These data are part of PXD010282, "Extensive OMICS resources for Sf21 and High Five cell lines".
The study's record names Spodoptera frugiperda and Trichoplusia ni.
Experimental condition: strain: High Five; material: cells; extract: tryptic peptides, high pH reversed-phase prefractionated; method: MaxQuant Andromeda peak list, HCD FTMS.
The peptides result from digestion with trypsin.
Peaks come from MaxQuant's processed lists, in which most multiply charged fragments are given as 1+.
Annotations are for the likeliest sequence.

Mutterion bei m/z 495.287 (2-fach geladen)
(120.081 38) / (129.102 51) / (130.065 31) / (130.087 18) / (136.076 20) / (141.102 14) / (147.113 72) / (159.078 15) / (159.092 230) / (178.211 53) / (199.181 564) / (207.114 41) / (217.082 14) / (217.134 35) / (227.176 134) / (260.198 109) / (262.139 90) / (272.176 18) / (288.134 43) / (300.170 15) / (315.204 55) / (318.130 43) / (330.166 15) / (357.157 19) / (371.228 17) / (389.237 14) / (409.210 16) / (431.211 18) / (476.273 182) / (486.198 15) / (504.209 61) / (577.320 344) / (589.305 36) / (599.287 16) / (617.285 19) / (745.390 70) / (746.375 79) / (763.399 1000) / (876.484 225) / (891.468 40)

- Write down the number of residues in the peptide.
  Peptide length = 8 residues.

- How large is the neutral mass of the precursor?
  988.559 Da, calculated as (m/z − 1.00728) × 2.

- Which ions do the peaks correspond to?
  763.399 → y6+
199.181 → a2+
577.320 → y5+
159.092 → W immonium
876.484 → y7+
476.273 → y4+
227.176 → b2+
260.198 → y2+
746.375 → y6-NH3+
147.113 → y1+
745.390 → y6-H2O+
504.209 → int(WTSE)
129.102 → y1-H2O+
318.130 → int(TSE)
288.134 → int(WT)
130.087 → y1-NH3+
272.176 → int(LW-CO)
431.211 → int(TSEL)
371.228 → y3-H2O+
300.170 → int(LW)
330.166 → int(SEL)
217.082 → int(SE)
389.237 → y3+

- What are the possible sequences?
  LLWTSELK
Estimated probability: 99%

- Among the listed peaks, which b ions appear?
  b2.